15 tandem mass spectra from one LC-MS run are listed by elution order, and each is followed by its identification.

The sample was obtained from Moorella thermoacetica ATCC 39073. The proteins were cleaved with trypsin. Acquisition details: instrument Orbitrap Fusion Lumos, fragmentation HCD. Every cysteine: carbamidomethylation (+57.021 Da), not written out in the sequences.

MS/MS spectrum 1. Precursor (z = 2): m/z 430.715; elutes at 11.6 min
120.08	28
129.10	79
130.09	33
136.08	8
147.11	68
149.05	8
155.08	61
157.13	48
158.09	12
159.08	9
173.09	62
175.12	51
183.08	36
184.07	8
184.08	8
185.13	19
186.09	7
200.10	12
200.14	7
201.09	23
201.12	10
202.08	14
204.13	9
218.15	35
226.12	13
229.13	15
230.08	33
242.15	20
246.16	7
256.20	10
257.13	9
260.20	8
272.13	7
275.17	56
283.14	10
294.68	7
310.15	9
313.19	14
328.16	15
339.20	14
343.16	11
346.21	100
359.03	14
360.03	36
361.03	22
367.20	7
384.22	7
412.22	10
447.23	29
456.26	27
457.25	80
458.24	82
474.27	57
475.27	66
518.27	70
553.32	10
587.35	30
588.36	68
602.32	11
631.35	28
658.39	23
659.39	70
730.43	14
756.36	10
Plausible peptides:
#1 NDIASANR: 90%
Identified fragments: y1-NH3 = 158.09, y1 = 175.12, a2 = 202.08, b2 = 230.08, b3 = 343.16, y4 = 447.23, y5 = 518.27, y6 = 631.35
Likely interfering peptide: QAALQAGAK (2+), giving y1 = 147.11, b2 = 200.10, y2 = 218.15, y3 = 275.17, y4 = 346.21, b4 = 384.22, y5 = 474.27, y6 = 587.35, y7 = 658.39

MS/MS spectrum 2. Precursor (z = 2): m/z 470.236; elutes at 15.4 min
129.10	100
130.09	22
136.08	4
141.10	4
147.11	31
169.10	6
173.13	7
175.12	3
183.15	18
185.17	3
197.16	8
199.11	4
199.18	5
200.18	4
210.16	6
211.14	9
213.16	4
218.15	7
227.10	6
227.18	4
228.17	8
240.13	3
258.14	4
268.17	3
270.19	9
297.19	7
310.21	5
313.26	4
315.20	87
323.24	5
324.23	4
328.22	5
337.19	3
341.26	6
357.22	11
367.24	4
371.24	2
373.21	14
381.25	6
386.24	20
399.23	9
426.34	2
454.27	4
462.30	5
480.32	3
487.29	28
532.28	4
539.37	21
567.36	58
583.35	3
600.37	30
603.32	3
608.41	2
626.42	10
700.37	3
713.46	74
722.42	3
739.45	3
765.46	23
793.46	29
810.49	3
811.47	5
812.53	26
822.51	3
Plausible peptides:
#1 [-17.0265]-QQPAATGQR: 90%
Identified fragments: y1 = 175.12, y5 = 532.28, y6 = 603.32, y7 = 700.37
Likely interfering peptide: KVIITAPAK (2+), giving y1 = 147.11, y2 = 218.15, b2 = 228.17, y3 = 315.20, b3 = 341.26, y4 = 386.24, y5 = 487.29, y6 = 600.37, b6 = 626.42, y7 = 713.46, y8 = 812.53

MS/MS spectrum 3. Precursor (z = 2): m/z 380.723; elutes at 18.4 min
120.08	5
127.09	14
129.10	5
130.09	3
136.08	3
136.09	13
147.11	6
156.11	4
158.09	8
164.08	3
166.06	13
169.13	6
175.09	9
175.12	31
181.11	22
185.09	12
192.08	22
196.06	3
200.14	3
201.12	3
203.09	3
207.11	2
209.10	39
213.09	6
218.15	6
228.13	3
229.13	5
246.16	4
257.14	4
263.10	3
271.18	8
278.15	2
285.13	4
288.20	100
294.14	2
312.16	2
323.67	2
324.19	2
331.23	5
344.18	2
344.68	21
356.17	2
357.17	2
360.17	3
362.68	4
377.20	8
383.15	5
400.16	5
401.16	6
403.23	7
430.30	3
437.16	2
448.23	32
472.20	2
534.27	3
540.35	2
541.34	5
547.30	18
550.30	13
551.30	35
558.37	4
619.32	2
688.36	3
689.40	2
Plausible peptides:
#1 AMQVLAK: 90%
Identified fragments: y1-H2O = 129.10, y1-NH3 = 130.09, y1 = 147.11, a2 = 175.09, y2-H2O = 200.14, y2-NH3 = 201.12, b2 = 203.09, y2 = 218.15, y3 = 331.23, y4 = 430.30, y5-NH3 = 541.34, y5 = 558.37, y6 = 689.40
Likely interfering peptide: DPVAMAR (2+), giving y1 = 175.12, b2 = 213.09, y2 = 246.16, b3 = 312.16, y3 = 377.20, y4 = 448.23, y5 = 547.30

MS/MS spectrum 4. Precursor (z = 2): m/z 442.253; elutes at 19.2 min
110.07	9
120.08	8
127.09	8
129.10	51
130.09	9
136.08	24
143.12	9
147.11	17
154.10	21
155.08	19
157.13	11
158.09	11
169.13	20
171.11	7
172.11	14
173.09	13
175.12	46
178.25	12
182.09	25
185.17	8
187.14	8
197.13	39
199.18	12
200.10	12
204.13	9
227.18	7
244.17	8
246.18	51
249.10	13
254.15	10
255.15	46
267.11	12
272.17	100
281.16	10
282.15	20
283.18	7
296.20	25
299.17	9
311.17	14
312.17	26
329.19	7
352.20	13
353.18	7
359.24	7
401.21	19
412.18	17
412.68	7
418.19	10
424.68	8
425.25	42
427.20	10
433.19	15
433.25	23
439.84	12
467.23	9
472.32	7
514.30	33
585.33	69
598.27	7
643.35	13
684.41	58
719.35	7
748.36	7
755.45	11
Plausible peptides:
#1 QAVAIEPR: 99%
Identified fragments: int(AV-CO) = 143.12, y1-NH3 = 158.09, int(AV) = 171.11, a2 = 172.11, y1 = 175.12, b2-H2O = 182.09, b2 = 200.10, y2-NH3 = 255.15, y2 = 272.17, b3-H2O = 281.16, b3-NH3 = 282.15, b3 = 299.17, b4-H2O = 352.20, b4-NH3 = 353.18, y3 = 401.21, y4 = 514.30, y5 = 585.33, y6 = 684.41, y7 = 755.45

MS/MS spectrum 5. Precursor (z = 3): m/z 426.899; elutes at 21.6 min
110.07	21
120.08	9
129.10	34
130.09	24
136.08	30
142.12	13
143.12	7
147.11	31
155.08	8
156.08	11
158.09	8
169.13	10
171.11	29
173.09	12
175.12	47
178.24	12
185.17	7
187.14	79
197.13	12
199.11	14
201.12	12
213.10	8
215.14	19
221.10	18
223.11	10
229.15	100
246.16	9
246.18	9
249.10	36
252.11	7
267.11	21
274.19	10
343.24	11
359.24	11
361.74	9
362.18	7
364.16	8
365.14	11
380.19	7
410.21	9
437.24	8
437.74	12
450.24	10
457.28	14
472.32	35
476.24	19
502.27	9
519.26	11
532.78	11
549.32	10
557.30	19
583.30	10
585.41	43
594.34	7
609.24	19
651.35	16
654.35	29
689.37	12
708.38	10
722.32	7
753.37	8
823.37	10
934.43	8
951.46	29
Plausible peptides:
#1 ITIDQNHNPVK: 99%
Identified fragments: Imm-H = 110.07, y1-H2O = 129.10, y1-NH3 = 130.09, y1 = 147.11, a2 = 187.14, b2-H2O = 197.13, b2 = 215.14, y2-NH3 = 229.15, y2 = 246.18, y3 = 343.24, y7-NH3(2+) = 410.21, y4 = 457.28, y8(2+) = 476.24, y9(2+) = 532.78, y10(2+) = 583.30, y5 = 594.34, y6 = 708.38, y8-NH3 = 934.43, y8 = 951.46

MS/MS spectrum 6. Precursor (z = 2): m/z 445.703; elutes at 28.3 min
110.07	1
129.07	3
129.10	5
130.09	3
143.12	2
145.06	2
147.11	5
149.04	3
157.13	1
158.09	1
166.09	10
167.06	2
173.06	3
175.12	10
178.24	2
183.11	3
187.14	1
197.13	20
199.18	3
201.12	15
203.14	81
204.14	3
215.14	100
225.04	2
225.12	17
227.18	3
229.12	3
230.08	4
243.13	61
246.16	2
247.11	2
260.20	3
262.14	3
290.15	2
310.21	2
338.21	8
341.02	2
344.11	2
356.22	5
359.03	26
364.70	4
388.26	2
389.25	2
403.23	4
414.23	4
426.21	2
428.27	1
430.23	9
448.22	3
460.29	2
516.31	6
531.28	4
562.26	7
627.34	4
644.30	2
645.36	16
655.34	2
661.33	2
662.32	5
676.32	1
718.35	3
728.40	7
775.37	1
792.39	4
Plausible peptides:
#1 DGGVNWDK: 90%
Identified fragments: y1-H2O = 129.10, y1-NH3 = 130.09, a2 = 145.06, y1 = 147.11, b2 = 173.06, b3 = 230.08, y2 = 262.14, y3 = 448.22, y4 = 562.26, y5 = 661.33, y6 = 718.35, y7 = 775.37
Likely interfering peptide: VM[+15.9949]ELLDR (2+), giving y1 = 175.12, b2 = 247.11, y2 = 290.15, y3 = 403.23, y4 = 516.31, y5 = 645.36, y6 = 792.39

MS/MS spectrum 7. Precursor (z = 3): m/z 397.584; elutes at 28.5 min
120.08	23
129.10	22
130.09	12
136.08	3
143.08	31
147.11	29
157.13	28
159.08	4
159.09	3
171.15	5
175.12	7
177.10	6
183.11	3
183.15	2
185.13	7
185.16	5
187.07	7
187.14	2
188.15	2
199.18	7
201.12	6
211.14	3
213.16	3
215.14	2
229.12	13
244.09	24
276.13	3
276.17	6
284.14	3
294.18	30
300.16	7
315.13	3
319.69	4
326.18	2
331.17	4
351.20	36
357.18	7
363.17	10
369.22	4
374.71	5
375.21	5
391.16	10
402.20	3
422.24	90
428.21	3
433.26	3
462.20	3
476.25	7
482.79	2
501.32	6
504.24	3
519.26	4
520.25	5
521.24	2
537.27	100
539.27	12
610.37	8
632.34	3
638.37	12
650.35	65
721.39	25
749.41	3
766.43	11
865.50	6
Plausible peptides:
#1 ILVVQHNVIR: 90%
Identified fragments: y1 = 175.12, a2 = 199.18, y5(2+) = 319.69, y6-NH3(2+) = 375.21, y8(2+) = 482.79, y4 = 501.32, y5 = 638.37, y6-NH3 = 749.41, y6 = 766.43, y7 = 865.50
Likely interfering peptide: AAIDAGFK (2+), giving b2 = 143.08, y1 = 147.11, y2 = 294.18, y3 = 351.20, y4 = 422.24, y5 = 537.27, y6 = 650.35, y7 = 721.39

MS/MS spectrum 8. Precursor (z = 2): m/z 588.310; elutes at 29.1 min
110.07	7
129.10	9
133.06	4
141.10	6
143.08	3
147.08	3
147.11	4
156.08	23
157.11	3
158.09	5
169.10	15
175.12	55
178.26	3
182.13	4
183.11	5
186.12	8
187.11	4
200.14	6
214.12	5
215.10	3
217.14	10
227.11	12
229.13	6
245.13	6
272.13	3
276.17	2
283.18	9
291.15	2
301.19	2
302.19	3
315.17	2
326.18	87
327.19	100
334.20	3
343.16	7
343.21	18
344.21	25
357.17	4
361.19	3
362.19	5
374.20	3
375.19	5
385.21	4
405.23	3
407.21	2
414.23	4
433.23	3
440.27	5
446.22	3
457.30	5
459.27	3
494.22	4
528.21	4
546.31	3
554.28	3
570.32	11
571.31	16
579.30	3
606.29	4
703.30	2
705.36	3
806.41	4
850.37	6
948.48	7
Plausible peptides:
#1 QVAATVQEMAK: 90%
Identified fragments: y1-H2O = 129.10, y1 = 147.11, a2 = 200.14, b6 = 570.32, p-H2O(2+) = 579.30, y5 = 606.29, y6 = 705.36, y7 = 806.41, y9 = 948.48

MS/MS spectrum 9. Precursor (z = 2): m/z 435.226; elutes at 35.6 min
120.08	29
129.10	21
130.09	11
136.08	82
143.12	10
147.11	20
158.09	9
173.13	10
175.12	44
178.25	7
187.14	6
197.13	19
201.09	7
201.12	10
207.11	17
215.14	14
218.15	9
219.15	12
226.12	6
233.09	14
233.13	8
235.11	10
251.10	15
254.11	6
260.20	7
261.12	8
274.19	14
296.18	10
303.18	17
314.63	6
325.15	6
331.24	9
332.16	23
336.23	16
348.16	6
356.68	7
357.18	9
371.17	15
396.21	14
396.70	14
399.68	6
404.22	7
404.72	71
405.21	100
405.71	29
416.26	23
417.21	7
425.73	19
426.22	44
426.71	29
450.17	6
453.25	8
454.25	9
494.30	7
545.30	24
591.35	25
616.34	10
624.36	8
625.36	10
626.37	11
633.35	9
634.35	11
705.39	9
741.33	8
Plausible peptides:
#1 YDPYALK: 85%
Identified fragments: y1-H2O = 129.10, y1-NH3 = 130.09, Imm-Y = 136.08, y1 = 147.11, a2 = 251.10, y2 = 260.20, y5(2+) = 296.18, y3 = 331.24, int(PYA) = 332.16, p-NH3(2+) = 426.71, y4 = 494.30, y5 = 591.35
Likely interfering peptide: [-17.0265]-QAAAELGAR (2+), giving y1 = 175.12, b3 = 254.11, y3 = 303.18, b4 = 325.15, y4 = 416.26, y5 = 545.30, y6 = 616.34

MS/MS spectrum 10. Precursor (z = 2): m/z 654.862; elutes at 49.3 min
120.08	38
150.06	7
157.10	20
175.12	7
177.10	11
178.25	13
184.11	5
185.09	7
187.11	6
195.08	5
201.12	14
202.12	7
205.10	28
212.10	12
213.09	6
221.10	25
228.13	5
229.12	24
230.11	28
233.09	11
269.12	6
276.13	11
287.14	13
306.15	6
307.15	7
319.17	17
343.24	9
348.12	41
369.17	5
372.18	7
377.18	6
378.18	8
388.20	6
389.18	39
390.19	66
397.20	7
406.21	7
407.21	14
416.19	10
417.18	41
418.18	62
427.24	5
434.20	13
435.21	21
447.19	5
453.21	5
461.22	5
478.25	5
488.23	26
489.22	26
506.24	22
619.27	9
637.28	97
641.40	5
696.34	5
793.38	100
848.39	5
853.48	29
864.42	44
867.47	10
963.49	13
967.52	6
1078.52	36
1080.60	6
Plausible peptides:
#1 VELNPDLNAPVK: 90%
Identified fragments: a2 = 201.12, b2 = 229.12, y3 = 343.24, y8(2+) = 427.24, y6 = 641.40, y8 = 853.48, y9 = 967.52, y10 = 1080.60

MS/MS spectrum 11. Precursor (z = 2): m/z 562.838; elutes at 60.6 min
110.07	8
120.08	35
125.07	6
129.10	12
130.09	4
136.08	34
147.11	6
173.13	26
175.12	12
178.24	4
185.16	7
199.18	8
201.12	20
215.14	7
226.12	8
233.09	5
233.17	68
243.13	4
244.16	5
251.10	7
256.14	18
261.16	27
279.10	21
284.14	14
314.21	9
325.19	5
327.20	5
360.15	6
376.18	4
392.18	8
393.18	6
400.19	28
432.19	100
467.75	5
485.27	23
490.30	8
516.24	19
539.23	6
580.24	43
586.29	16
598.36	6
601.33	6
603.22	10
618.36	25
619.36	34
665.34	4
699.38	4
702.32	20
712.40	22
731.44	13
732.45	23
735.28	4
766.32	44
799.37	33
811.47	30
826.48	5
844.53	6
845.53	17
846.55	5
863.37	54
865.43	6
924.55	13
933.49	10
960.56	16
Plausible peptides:
#1 SLIVNLPGSPK: 99%
Identified fragments: y1-H2O = 129.10, y1-NH3 = 130.09, y1 = 147.11, a2 = 173.13, b2 = 201.12, y2 = 244.16, b3 = 314.21, y5 = 485.27, y6 = 598.36, y7 = 712.40, y8 = 811.47, y9 = 924.55, b10-H2O = 960.56
Likely interfering peptide: YDLIQTTIR (2+), giving y1 = 175.12, b2 = 279.10, b3 = 392.18, y4 = 490.30, y5 = 618.36, y6 = 731.44, y7 = 844.53

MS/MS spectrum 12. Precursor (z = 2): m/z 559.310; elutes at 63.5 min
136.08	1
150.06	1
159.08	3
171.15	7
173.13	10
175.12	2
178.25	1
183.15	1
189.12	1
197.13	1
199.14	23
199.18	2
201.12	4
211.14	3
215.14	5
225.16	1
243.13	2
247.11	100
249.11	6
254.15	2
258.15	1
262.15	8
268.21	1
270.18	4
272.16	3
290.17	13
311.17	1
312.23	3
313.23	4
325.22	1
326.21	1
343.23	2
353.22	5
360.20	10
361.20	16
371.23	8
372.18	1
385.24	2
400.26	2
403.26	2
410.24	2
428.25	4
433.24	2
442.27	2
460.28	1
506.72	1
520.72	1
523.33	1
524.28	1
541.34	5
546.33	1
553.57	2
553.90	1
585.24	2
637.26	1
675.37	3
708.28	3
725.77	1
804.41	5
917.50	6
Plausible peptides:
#1 SIIEEIASQK: 90%
Identified fragments: a2 = 173.13, b2 = 201.12, y2-NH3 = 258.15, y4 = 433.24, y5 = 546.33, y6 = 675.37, y7 = 804.41, y8 = 917.50

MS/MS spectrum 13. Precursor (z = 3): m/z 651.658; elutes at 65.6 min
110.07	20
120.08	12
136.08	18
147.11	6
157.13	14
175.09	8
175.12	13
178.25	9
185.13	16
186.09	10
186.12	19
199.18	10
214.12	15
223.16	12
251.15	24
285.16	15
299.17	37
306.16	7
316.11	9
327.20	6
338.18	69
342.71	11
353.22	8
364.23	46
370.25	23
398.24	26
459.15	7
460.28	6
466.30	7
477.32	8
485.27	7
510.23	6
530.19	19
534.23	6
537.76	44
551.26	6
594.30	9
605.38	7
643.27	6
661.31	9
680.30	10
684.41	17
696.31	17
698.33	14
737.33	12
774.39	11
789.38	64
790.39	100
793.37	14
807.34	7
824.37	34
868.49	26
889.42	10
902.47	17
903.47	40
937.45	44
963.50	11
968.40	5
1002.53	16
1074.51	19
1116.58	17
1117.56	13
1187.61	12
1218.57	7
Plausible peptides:
#1 KDTGDYIYEPSPEAVLR: 90%
Identified fragments: Imm-Y = 136.08, y1 = 175.12, y6(2+) = 342.71, y3-NH3 = 370.25, b9-H2O(2+) = 534.23, y6 = 684.41, b7 = 793.37, y8 = 868.49

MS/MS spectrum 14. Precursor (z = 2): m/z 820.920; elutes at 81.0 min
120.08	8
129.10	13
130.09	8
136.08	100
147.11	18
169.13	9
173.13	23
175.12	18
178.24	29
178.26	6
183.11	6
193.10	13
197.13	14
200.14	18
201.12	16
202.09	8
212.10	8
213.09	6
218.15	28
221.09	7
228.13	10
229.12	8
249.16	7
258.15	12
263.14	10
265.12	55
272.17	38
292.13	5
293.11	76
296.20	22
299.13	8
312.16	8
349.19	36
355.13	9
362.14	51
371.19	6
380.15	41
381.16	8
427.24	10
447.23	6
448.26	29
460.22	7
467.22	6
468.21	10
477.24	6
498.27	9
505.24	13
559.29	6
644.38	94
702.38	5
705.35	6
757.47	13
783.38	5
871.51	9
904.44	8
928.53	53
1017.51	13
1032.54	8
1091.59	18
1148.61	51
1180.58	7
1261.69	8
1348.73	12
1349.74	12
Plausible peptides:
#1 YESLGYGNLPVVMAK: 99%
Identified fragments: y1-H2O = 129.10, y1-NH3 = 130.09, Imm-Y = 136.08, y1 = 147.11, int(PV-CO) = 169.13, int(GY-CO) = 193.10, int(PV) = 197.13, y2-H2O = 200.14, y2-NH3 = 201.12, y2 = 218.15, int(GY) = 221.09, int(NL) = 228.13, int(SLG) = 258.15, a2 = 265.12, b2 = 293.11, int(PVV) = 296.20, y3 = 349.19, b3-H2O = 362.14, b3 = 380.15, int(PVVM) = 427.24, y4 = 448.26, int(PVVMA) = 498.27, y6 = 644.38, y7 = 757.47, y8 = 871.51, y9 = 928.53, y10 = 1091.59, y11 = 1148.61, y12 = 1261.69, y13 = 1348.73, y13 M+1 = 1349.74

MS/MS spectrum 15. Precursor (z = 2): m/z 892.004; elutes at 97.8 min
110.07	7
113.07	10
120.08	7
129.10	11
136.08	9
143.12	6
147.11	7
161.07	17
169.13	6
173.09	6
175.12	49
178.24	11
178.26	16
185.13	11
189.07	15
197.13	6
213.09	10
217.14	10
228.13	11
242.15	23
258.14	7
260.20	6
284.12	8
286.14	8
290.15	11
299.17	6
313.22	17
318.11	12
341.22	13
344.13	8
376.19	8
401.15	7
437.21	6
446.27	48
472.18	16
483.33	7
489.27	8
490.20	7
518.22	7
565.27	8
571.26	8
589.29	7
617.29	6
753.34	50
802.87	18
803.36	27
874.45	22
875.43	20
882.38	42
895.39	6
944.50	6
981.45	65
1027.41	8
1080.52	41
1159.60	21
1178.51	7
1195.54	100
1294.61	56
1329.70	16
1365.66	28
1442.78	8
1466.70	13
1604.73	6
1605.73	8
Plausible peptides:
#1 LAGVLGISQDQLVNDLK: 90%
Identified fragments: y1-H2O = 129.10, y1 = 147.11, b2 = 185.13, b3 = 242.15, y2 = 260.20, a4 = 313.22, b4 = 341.22, y4 = 489.27, y8 = 944.50, y10 = 1159.60, y12 = 1329.70, y13 = 1442.78
Likely interfering peptide: GMETAVDVVEGMQFDR (2+), giving y1 = 175.12, b2 = 189.07, y2 = 290.15, b3 = 318.11, y3 = 437.21, y4 = 565.27, y6 = 753.34, b8 = 803.36, y7 = 882.38, y8 = 981.45, y9 = 1080.52, y10 = 1195.54, y11 = 1294.61, y13 = 1466.70